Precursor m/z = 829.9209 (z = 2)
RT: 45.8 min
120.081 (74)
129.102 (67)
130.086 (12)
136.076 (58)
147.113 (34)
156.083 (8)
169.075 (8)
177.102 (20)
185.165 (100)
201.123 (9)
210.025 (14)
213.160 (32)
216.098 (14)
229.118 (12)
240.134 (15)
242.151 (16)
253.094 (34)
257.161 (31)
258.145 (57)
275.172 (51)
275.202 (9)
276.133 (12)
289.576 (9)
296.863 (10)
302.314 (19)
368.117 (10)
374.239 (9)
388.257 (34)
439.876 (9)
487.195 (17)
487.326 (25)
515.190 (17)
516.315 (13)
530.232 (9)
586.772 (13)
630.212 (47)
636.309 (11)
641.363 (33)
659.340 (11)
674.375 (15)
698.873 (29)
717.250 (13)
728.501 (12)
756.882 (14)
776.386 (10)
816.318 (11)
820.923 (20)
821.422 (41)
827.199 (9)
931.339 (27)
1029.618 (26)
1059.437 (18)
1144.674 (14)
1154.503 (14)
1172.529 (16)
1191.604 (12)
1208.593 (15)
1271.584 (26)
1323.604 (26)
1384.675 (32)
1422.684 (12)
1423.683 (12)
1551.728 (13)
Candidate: FDDHDSVDKIVIQK (prob. 99%)
PTMs: none; Chemical formula: C73H115N19O25; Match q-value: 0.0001; Stretches of unproven order: F1-D2
Fragment ions: F immonium (120.081); y1-H2O (129.102); y1-NH3 (130.086); y1 (147.113); int. IV-CO (185.165); int. IV (213.160); int. IQ (242.151); int. DH (253.094); y2-H2O (257.161); y2-NH3 (258.145); y2 (275.172); y3 (388.257); a4 (487.195); y4 (487.326); b4 (515.190); b9(2+) (530.232); b10(2+) (586.772); b5 (630.212); b11(2+) (636.309); y11(2+) (641.363); y12(2+) (698.873); b6 (717.250); y6 (728.501); b13(2+) (756.882); b7 (816.318); precursor-H2O(2+) (820.923); precursor-NH3(2+) (821.422); b8 (931.339); y9 (1029.618); b9 (1059.437); y10 (1144.674); b10-H2O (1154.503); b10 (1172.529); b11 (1271.584); b12 (1384.675)

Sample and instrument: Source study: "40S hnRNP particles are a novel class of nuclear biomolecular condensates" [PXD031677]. Derived from Homo sapiens. Proteins were digested with trypsin.